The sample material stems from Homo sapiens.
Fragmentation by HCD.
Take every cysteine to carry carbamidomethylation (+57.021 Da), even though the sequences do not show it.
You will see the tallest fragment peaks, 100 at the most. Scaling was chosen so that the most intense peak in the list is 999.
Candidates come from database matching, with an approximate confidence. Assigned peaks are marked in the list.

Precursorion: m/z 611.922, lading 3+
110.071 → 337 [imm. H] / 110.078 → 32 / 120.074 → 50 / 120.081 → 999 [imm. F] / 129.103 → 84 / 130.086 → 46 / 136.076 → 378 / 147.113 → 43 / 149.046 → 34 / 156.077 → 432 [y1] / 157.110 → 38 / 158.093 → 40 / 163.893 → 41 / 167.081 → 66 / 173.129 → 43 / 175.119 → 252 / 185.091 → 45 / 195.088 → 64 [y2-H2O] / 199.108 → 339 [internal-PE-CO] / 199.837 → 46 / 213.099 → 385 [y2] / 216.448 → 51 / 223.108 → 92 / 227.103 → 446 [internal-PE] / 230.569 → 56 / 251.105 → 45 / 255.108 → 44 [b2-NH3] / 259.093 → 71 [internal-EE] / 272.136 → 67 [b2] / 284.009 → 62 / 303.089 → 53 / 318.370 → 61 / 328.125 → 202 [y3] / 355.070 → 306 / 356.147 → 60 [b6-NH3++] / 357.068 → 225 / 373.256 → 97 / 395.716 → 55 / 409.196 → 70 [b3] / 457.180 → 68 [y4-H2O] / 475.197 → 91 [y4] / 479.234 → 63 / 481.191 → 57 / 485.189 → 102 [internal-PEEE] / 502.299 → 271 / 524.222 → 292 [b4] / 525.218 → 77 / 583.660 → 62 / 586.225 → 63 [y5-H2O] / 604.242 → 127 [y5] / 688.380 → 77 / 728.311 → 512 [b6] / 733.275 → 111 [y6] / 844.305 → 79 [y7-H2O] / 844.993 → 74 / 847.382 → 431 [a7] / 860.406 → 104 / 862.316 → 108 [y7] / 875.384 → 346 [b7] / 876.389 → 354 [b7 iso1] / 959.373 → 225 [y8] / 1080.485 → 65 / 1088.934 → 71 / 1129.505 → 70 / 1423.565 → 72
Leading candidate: DRHDFGFPEEEFDGH
Confidence in the match: 99%
Chemical formula: C81H104N22O28
Monoisotopic mass: 1832.7390 Da
Organism: Homo sapiens
Precursor neutral mass: 1832.744 Da
Order not shown by the fragments: D1-R2, F5-G6